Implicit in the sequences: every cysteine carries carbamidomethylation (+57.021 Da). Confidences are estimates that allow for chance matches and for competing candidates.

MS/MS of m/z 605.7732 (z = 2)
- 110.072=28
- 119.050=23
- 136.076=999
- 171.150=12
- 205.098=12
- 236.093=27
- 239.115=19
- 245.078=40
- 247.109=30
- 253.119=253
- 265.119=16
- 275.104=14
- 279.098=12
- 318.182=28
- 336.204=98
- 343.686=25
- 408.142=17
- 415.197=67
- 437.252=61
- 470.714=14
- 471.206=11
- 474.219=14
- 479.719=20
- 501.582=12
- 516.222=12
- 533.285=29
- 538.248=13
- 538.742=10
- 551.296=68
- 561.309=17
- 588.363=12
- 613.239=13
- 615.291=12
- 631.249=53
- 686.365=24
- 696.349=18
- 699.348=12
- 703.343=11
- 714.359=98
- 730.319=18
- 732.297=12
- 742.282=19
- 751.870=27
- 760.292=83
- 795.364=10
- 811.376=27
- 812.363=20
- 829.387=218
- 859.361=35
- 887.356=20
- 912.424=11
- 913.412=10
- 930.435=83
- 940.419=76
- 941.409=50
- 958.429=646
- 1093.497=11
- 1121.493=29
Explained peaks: 136.076 [imm Y], 958.429 [b_8], 253.119 [y_2], 829.387 [b_7], 714.359 [b_6], 336.204 [b_3], 930.435 [a_8], 940.419 [b_8-H2O], 551.296 [b_5], 415.197 [b_7 2+], 437.252 [b_4], 941.409 [b_8-NH3], 245.078 [DE internal], 1121.493 [b_9], 533.285 [b_5-H2O], 110.072 [imm H], 811.376 [b_7-H2O], 686.365 [a_6], 812.363 [b_7-NH3], 479.719 [b_8 2+], 239.115 [HT internal], 696.349 [b_6-H2O], 408.142 [YDE internal], 470.714 [b_8-H2O 2+], 279.098 [YD internal], 516.222 [HTNY internal], 171.150 [a_2], 1093.497 [a_9], 471.206 [b_8-NH3 2+]
Proposed peptide: VVHTNYDEYA (prob. 0.99)
Molecular formula: C54H75N13O19
Precursor mass error: +1.3 ppm
Bonds covered: 7 of 9
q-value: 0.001
Species: Homo sapiens
Observed mass: 1209.532 Da
Order taken from the database: V1-H3

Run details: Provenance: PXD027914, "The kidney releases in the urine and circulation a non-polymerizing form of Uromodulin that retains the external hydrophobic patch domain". Organism(s): Homo sapiens. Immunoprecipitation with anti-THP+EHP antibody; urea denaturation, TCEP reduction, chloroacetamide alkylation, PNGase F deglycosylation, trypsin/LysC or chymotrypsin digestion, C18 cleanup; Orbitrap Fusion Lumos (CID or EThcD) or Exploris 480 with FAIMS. Experimental condition: method: Orbitrap Fusion Lumos, chymotrypsin digest, EThcD. Digested with chymotrypsin. Peptides were fragmented with HCD.